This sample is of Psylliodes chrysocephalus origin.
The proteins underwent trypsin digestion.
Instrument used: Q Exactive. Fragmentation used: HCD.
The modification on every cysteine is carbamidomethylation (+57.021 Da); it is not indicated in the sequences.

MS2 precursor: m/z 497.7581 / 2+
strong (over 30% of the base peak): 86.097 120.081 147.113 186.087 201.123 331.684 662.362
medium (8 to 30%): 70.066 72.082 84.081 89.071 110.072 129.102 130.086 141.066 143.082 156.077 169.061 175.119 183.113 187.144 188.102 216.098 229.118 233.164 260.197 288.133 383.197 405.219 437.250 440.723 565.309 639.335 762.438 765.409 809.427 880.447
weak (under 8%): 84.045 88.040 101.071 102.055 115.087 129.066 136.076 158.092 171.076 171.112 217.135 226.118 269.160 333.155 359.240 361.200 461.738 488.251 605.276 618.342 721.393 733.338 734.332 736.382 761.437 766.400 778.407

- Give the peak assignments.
  imm. P at 70.07, imm. V at 72.08, imm. Q-NH3 at 84.05, imm. Q at 101.07, imm. F at 120.08, imm. Y at 136.08, a2 at 158.09, b2-NH3 at 169.06, y1 at 175.12, b2 at 186.09, PQ internal at 226.12, y5++ at 331.68, b3 at 333.16, y6++ at 405.22, y3 at 437.25, PQYV internal at 488.25, y4 at 565.31, y5 at 662.36, y6 at 809.43

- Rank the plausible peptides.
  ANFPQYVR
Posterior probability: 99%
Other contenders: n/a

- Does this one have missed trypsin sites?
  The peptide contains none.

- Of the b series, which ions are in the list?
  b2 and b3.

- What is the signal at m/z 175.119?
  Ion y1 is the peak at m/z 175.119: the last residue (R), charge 1+.